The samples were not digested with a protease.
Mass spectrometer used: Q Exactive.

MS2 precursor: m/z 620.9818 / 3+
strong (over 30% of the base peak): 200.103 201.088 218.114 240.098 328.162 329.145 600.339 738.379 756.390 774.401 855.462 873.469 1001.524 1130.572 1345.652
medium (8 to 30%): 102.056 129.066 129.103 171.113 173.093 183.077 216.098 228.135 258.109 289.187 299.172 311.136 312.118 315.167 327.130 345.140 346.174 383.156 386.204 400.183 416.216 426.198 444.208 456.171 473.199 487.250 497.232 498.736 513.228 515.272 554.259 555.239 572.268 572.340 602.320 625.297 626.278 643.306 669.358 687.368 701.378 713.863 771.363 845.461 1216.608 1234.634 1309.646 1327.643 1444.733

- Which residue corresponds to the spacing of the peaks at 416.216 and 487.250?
  Spacing 71.034 -> alanine (A), residue mass 71.037.

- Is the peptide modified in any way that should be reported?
  Modifications to report: none.

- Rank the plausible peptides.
    TAKDALSSVQESQVAQQA (confidence 99%)

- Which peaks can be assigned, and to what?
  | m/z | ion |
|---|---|
| 102.056 | imm(E) |
| 171.113 | internal-VA |
| 173.093 | b2 |
| 200.103 | y2-H2O |
| 201.088 | y2-NH3 |
| 216.098 | internal-SQ |
| 218.114 | y2 |
| 228.135 | internal-VQ |
| 240.098 | internal-QE-H2O |
| 258.109 | internal-QE |
| 299.172 | internal-QVA |
| 315.167 | internal-AKD |
| 327.130 | internal-QES-H2O |
| 328.162 | y3-H2O |
| 329.145 | y3-NH3 |
| 345.140 | internal-QES |
| 346.174 | y3 |
| 386.204 | internal-AKDA |
| 400.183 | y4-NH3 |
| 416.216 | b4 |
| 444.208 | internal-SVQE |
| 473.199 | internal-QESQ |
| 487.250 | b5 |
| 572.340 | a6 |
| 600.339 | b6 |
| 669.358 | b7-H2O |
| 687.368 | b7 |
| 713.863 | b14-H2O++ |
| 756.390 | b8-H2O |
| 774.401 | b8 |
| 855.462 | b9-H2O |
| 873.469 | b9 |
| 1001.524 | b10 |
| 1130.572 | b11 |
| 1327.643 | b13-H2O |
| 1345.652 | b13 |
| 1444.733 | b14 |

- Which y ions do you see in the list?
  y2 and y3.

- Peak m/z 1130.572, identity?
  m/z 1130.572 is b11: the first 11 residues (TAKDALSSVQE), charge 1+.

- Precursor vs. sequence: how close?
  Theoretical m/z = 620.9814, thus error = +0.6 ppm.